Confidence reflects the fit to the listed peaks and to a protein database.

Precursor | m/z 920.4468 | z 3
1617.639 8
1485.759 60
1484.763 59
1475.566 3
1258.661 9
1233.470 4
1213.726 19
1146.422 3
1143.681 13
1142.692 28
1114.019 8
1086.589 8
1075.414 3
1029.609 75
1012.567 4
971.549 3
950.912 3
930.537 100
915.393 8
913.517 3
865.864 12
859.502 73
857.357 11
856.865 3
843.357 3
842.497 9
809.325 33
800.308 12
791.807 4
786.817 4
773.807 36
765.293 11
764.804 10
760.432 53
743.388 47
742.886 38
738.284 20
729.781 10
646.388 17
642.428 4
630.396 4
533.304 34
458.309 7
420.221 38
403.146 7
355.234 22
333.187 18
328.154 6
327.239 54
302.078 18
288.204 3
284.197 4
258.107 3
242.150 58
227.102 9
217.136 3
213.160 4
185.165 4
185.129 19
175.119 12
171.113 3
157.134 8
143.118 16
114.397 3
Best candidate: ASDEQEDYHASQNAALVAVNLISSAR [99%]
Molecular formula: C115H183N35O44 | Calculated monoisotopic mass: 2758.3158 Da | Precursor error: +1.0 ppm | Bonds covered: 15 of 25 | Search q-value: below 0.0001 | Precursor neutral mass: 2758.319 Da | Stretches of unproven order: A1-E4, Q5-A10, Q12-N13, S24-A25
Identified fragments: 930.537 is y9, 1029.609 is y10, 859.502 is y8, 760.432 is y7, 420.221 is y4, 773.807 is b14(2+), 533.304 is y5, 809.325 is b15(2+), 1142.692 is y11, 355.234 is int(AALV), 738.284 is b13(2+), 1213.726 is y12, 185.129 is int(AL), 333.187 is y3, 646.388 is y6, 143.118 is int(VA-CO), 800.308 is b15-H2O(2+), 175.119 is y1, 865.864 is b16(2+), 765.293 is b14-NH3(2+), 857.357 is b16-NH3(2+), 764.804 is b14-H2O(2+), 729.781 is b13-NH3(2+), 1617.639 is b15, 157.134 is int(AL-CO), 1114.019 is b21(2+), 915.393 is b17(2+), 403.146 is b4, 1233.470 is b11, 213.160 is int(LV), 1012.567 is y10-NH3, 185.165 is int(LV-CO), 284.197 is int(ALV), 171.113 is int(VA), 258.107 is int(EQ), 913.517 is y9-NH3, 1146.422 is b10, 856.865 is b16-H2O(2+), 950.912 is b18(2+), 1475.566 is b13

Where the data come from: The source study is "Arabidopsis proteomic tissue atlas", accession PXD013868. Sample organism: Arabidopsis thaliana. The sample: strain: Columbia-0; genotype: wild type. For digestion, trypsin was used. Acquired on Q Exactive HF with HCD.